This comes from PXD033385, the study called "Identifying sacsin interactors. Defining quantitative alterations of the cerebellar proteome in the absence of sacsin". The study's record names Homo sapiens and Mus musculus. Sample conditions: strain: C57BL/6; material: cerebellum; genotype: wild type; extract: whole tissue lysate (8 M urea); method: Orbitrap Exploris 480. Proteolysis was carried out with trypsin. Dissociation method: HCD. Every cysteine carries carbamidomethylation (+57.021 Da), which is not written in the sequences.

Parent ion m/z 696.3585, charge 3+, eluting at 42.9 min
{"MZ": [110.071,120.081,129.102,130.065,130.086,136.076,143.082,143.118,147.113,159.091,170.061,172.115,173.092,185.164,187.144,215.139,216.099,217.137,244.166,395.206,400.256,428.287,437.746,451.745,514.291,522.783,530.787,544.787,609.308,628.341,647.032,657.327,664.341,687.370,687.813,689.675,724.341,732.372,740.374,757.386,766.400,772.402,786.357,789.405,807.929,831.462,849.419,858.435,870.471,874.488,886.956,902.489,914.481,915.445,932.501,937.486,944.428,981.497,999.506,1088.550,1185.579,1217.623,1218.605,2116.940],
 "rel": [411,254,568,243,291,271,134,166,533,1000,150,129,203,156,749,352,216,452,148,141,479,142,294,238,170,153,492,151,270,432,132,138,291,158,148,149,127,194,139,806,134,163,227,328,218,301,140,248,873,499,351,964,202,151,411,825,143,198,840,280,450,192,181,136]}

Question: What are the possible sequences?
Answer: RKGFNEGLWEIENNPGVK [0.99]

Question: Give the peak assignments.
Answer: immonium W at 159.091, b8 at 902.489, y8 at 870.471, y9 at 999.506, y7 at 757.386, y1-18 at 129.102, y1 at 147.113, a8 at 874.488, y4 at 400.256, y10 at 1185.579, y6 at 628.341, b7 at 789.405, y1-17 at 130.086, b9 at 1088.550, b10(2+) at 609.308, immonium F at 120.081, b8(2+) at 451.745, y9-18 at 981.497, b6 at 732.372, b10 at 1217.623, y5 at 514.291, b9(2+) at 544.787, b7(2+) at 395.206, b11-17(2+) at 657.327

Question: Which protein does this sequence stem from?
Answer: Hepatoma-derived growth factor-related protein 3 (HDGFL3, Q9Y3E1, Homo sapiens), residues 78 to 95 (shared; other genes: 1).

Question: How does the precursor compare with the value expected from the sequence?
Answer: m/z calculated: 696.3605. Resulting error: -2.8 ppm.

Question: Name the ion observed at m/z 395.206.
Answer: The signal at m/z 395.206 is annotated b7(2+): the first 7 residues (RKGFNEG), charge 2+.